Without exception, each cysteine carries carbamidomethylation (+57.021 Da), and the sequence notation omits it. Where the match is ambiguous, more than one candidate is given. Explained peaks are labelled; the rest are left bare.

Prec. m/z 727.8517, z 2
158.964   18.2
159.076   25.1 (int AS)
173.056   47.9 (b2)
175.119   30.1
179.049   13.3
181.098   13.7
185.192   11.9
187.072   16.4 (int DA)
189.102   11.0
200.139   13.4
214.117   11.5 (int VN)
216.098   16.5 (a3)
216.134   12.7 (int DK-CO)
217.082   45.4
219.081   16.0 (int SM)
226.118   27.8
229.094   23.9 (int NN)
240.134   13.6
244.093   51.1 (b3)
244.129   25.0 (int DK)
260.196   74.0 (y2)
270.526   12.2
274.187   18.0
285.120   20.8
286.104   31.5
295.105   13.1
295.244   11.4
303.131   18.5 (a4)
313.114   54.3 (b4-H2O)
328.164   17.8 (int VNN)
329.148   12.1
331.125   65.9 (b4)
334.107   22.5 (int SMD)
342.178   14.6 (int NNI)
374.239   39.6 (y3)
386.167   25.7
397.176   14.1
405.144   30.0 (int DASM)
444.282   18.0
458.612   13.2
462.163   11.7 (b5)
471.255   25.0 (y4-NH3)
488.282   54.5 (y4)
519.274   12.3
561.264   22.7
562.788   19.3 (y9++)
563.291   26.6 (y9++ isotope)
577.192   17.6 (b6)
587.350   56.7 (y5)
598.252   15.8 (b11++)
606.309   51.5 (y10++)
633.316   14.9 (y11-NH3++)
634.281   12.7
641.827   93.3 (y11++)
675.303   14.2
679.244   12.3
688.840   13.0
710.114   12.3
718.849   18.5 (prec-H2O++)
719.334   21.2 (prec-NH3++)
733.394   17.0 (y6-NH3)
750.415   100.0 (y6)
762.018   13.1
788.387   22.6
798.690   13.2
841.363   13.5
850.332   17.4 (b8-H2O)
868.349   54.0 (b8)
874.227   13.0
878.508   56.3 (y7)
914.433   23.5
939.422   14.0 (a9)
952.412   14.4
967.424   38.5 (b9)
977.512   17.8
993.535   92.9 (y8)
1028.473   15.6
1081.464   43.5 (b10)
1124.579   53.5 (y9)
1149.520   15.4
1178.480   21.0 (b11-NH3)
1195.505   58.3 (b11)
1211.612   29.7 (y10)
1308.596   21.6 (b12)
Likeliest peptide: GDASMDKYVNNIK
ID confidence: secure, 99%
Mods: none
Elemental formula: C61H99N17O22S
Precursor error: +1.2 ppm
Explained intensity: 71%
Bond coverage: 11 of 12
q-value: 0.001
Protein match: Na+/K+ ATPase beta subunit (A4LAB0)
Protein positions: 111-123
Neutral mass: 1453.689 Da

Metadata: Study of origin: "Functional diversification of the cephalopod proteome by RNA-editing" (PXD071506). Species listed for the study: Homo sapiens and Doryteuthis pealeii. Protein cleavage by trypsin. Acquisition details: instrument Orbitrap Exploris 480, fragmentation HCD.